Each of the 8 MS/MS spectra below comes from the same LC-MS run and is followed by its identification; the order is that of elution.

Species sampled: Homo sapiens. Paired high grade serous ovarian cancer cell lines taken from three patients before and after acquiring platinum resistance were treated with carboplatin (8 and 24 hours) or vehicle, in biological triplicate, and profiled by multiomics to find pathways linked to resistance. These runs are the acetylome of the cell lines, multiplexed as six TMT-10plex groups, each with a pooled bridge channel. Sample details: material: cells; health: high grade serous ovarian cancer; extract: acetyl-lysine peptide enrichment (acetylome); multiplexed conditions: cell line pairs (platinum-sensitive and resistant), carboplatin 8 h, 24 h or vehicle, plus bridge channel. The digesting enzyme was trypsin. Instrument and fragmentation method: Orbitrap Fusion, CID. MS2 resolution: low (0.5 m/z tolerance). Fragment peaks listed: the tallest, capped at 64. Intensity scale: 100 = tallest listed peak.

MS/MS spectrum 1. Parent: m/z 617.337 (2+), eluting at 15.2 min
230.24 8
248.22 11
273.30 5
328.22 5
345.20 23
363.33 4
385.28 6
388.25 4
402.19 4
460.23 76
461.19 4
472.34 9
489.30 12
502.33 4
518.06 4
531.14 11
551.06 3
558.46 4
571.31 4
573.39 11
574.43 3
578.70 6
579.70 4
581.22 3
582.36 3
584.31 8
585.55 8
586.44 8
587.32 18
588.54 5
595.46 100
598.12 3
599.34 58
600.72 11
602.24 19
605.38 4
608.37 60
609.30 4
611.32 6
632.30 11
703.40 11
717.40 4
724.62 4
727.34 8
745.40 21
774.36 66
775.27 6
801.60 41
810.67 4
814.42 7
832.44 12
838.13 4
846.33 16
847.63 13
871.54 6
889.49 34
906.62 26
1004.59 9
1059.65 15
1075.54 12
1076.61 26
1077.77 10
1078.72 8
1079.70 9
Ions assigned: y(3) 402.19 | y(4) 489.30 | y(5) 602.24 | y(6) 703.40 | y(7) 774.36 | y(8) 889.49 | b(2) 460.23 | b(3) 531.14 | b(4) 632.30 | b(5) 745.40 | b(6) 832.44 | b(8) 1059.65 | y(2)-17 328.22 | y(3)-17 385.28 | y(4)-17 472.34 | y(5)-18 584.31 | b(5)-18 727.34 | b(6)-18 814.42 | a(5) 717.40 | y(2) or b(1) 345.20 | precursor-18^2+ 608.37 | b(2) isotope 461.19 | y(7) isotope 775.27
Peptide matches:
1) [TMT6plex]-DDATLSGK[Acetyl]R: 0.99
Calculated mass: 1232.6564 Da
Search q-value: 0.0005
Observed mass: 1232.659 Da
Order not fixed by the main ion series: G7-K8

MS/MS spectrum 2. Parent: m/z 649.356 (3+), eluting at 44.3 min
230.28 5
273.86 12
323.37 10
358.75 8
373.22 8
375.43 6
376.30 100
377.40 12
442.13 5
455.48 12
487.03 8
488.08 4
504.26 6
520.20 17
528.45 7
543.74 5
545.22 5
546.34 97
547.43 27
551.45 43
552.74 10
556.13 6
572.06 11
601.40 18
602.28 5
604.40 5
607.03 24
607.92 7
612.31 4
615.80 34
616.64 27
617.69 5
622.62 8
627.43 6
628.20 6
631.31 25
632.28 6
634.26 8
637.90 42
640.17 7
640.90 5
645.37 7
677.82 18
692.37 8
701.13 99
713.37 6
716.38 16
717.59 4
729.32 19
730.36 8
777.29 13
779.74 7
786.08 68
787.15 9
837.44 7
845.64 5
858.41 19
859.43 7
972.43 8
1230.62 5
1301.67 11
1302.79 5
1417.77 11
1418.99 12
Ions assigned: y(1) 376.30 | y(2) 546.34 | y(2)^2+ 273.86 | y(3) 645.37 | y(3)^2+ 323.37 | y(4) 716.38 | y(4)^2+ 358.75 | y(5) 845.64 | b(3) 601.40 | b(4) 729.32 | b(5) 858.41 | b(6) 972.43 | b(7)^2+ 551.45 | b(8) 1230.62 | b(8)^2+ 615.80 | b(9) 1301.67 | b(10)^2+ 701.13 | b(11)^2+ 786.08 | y(3)-18 627.43 | b(8)-18^2+ 607.03 | b(11)-18^2+ or b(11)-17^2+ 777.29 | y(1) isotope 377.40 | y(2) isotope 547.43 | b(3) isotope 602.28 | b(4) isotope 730.36 | b(5) isotope 859.43 | b(9) isotope 1302.79
Peptide matches:
1) [TMT6plex]-EEIQENEEAVK[Acetyl]K[TMT6plex]: 0.99
Calculated mass: 1945.0410 Da
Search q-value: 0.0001
Observed mass: 1945.046 Da
Order not fixed by the main ion series: E1-I3

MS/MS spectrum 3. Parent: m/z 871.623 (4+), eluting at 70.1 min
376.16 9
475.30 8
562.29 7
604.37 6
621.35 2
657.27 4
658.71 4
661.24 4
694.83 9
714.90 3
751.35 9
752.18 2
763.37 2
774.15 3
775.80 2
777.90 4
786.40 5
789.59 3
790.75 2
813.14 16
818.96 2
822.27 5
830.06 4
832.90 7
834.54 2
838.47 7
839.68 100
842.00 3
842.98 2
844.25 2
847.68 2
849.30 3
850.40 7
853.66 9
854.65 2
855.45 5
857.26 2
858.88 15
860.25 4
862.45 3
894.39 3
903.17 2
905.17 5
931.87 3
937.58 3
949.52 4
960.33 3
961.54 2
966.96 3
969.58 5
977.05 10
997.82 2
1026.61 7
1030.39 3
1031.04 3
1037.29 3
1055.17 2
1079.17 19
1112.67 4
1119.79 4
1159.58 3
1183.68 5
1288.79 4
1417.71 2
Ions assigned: y(1) 376.16 | y(2) 475.30 | y(3) 604.37 | y(14)^2+ 969.58 | b(4) 657.27 | b(5) 786.40 | b(7) 1030.39 | b(8) 1159.58 | b(10) 1417.71 | b(12)^2+ 838.47
Peptide matches:
1) [TMT6plex]-ENAIEDEEEEEEEDDDEEEDDLEVK[TMT6plex]: 0.90
Calculated mass: 3482.4633 Da
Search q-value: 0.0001
Observed mass: 3482.463 Da
Order not fixed by the main ion series: E1-I4, D6-E7, E13-L22

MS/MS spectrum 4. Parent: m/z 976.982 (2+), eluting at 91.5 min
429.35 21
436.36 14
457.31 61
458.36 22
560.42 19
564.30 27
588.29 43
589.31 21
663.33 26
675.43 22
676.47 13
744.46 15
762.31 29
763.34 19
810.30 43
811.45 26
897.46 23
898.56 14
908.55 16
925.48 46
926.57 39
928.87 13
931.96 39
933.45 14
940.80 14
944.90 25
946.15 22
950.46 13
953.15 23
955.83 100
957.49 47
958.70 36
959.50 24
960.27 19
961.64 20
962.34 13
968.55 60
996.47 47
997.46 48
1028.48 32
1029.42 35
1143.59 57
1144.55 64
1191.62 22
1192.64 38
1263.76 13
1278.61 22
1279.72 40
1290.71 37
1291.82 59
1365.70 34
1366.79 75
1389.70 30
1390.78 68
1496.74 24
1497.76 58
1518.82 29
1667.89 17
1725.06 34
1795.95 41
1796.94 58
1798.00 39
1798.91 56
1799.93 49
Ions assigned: y(3) 436.36 | y(4) 564.30 | y(5) 663.33 | y(6) 810.30 | y(7) 957.49 | y(8) 1028.48 | y(9) 1191.62 | y(10) 1278.61 | y(11) 1365.70 | y(12) 1496.74 | b(2) 457.31 | b(3) 588.29 | b(4) 675.43 | b(5) 762.31 | b(6) 925.48 | b(7) 996.47 | b(8) 1143.59 | b(9) 1290.71 | b(10) 1389.70 | b(5)-18 744.46 | b(6)-17 908.55 | a(2) 429.35 | a(3) 560.42 | a(6) 897.46 | b(2) isotope 458.36 | b(3) isotope 589.31 | b(4) isotope 676.47 | y(6) isotope 811.45
Peptide matches:
1) [TMT6plex]-GK[Acetyl]MSSYAFFVQTC[Carbamidomethyl]R: 0.99
Calculated mass: 1951.9487 Da
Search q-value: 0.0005
Observed mass: 1951.949 Da
Order not fixed by the main ion series: G1-K2, T12-R14

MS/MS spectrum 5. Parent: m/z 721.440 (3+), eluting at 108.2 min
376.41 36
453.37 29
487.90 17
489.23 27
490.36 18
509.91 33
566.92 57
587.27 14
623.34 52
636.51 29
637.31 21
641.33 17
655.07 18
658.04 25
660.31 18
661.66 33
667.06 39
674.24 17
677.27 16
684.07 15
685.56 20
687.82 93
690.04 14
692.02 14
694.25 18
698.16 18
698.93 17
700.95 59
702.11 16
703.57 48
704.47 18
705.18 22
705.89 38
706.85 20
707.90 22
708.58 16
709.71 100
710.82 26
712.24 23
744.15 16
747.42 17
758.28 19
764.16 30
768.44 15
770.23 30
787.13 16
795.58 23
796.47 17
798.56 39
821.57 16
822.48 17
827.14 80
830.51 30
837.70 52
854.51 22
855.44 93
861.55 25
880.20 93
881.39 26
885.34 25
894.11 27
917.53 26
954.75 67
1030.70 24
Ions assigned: y(1) 376.41 | y(2) 489.23 | y(5) 830.51 | y(6) 917.53 | y(7) 1030.70 | y(10)^2+ 698.16 | b(5) 768.44 | b(6)^2+ 453.37 | b(7)^2+ 509.91 | b(8)^2+ 566.92 | b(9)^2+ 623.34 | b(10)^2+ 667.06 | b(13)^2+ 837.70 | b(14)^2+ 894.11
Peptide matches:
1) [TMT6plex]-LPNLTHLNLSGNK[Acetyl]LK[TMT6plex]: 0.99
Calculated mass: 2161.2989 Da
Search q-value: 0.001
Observed mass: 2161.298 Da
Order not fixed by the main ion series: L1-T5, G11-K13

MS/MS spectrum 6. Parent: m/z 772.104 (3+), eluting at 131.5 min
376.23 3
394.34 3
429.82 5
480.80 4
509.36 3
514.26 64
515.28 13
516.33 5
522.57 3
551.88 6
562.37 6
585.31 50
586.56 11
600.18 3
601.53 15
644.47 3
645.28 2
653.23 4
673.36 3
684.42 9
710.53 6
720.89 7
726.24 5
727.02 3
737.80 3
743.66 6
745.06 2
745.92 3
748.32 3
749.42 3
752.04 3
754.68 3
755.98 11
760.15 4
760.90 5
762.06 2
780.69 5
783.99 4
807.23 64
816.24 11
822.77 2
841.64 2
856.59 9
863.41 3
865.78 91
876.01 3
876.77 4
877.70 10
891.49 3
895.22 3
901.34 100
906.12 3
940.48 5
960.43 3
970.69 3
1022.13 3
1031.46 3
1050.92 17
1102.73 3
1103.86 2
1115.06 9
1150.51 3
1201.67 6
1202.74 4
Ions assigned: y(4) 514.26 | y(5) 585.31 | y(6) 684.42 | b(8) 960.43 | b(9) 1031.46 | b(10) 1102.73 | b(10)^2+ 551.88 | b(11) 1201.67 | b(11)^2+ 601.53 | b(15)^2+ 816.24 | b(16)^2+ 865.78 | b(17)^2+ 901.34 | b(15)-18^2+ 807.23 | y(8) or b(16)-18^2+ 856.59 | y(4) isotope 515.28 | b(10) isotope 1103.86 | b(11) isotope 1202.74
Peptide matches:
1) [TMT6plex]-DFLAGGVAAAVSK[Acetyl]TAVAPIER: 0.90
Calculated mass: 2313.2895 Da
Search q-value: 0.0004
Observed mass: 2313.290 Da
Order not fixed by the main ion series: D1-A8, S12-A15, P18-R21

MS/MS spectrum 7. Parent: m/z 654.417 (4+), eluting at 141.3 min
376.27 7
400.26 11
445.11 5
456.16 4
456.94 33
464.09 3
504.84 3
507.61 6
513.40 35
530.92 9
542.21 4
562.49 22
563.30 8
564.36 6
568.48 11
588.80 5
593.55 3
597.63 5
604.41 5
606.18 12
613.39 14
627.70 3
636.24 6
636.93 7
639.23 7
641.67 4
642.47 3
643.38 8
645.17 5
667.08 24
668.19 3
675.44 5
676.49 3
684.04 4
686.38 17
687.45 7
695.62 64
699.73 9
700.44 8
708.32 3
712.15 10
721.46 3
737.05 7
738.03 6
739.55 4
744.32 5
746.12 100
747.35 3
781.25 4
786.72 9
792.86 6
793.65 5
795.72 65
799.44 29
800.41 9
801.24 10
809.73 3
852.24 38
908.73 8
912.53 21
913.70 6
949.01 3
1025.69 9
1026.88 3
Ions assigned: y(11)^2+ 667.08 | y(12)^2+ 695.62 | y(13)^2+ 746.12 | y(14)^2+ 795.72 | y(14)^3+ 530.92 | y(15)^2+ 852.24 | y(15)^3+ 568.48 | y(16)^2+ 908.73 | y(16)^3+ 606.18 | b(3) 542.21 | b(5) 686.38 | b(6) 799.44 | b(6)^2+ 400.26 | b(7) 912.53 | b(7)^2+ 456.94 | b(8) 1025.69 | b(8)^2+ 513.40 | b(10)^2+ 613.39 | y(14)-18^2+ 786.72 | b(5) isotope 687.45 | b(6) isotope 800.41 | b(7) isotope 913.70 | b(8) isotope 1026.88
Peptide matches:
1) [TMT6plex]-QLASGLLLVTGPLVLNRVPLRR: 0.90
Calculated mass: 2613.6373 Da
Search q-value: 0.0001
Observed mass: 2613.639 Da
Order not fixed by the main ion series: Q1-A3, S4-G5, P12-R22

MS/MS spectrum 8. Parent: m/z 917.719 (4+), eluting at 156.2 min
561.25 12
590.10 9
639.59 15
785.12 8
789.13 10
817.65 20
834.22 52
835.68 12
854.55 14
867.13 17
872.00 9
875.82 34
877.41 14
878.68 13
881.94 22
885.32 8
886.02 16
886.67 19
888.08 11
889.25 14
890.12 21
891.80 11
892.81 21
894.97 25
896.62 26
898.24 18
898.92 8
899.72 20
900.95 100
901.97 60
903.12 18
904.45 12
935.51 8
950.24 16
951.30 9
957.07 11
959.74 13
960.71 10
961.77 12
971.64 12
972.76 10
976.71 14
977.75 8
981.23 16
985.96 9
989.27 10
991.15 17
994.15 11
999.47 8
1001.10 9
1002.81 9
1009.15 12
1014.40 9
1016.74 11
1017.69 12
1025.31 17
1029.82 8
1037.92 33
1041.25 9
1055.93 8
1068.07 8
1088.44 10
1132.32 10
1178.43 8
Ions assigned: y(4) 561.25 | y(13)^2+ 785.12 | y(15)^2+ 886.02 | y(16)^2+ 959.74 | y(17)^2+ 1009.15 | y(18)^2+ 1037.92 | b(9) 1178.43 | b(15)^2+ 875.82
Peptide matches:
1) [TMT6plex]-WGDAGAEYVVESTGVFTTMEK[Acetyl]AGAHLQGGAK[TMT6plex]: 0.90
Calculated mass: 3666.8394 Da
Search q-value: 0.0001
Observed mass: 3666.847 Da
Order not fixed by the main ion series: W1-V9, V10-T13, M19-Q27, G28-K31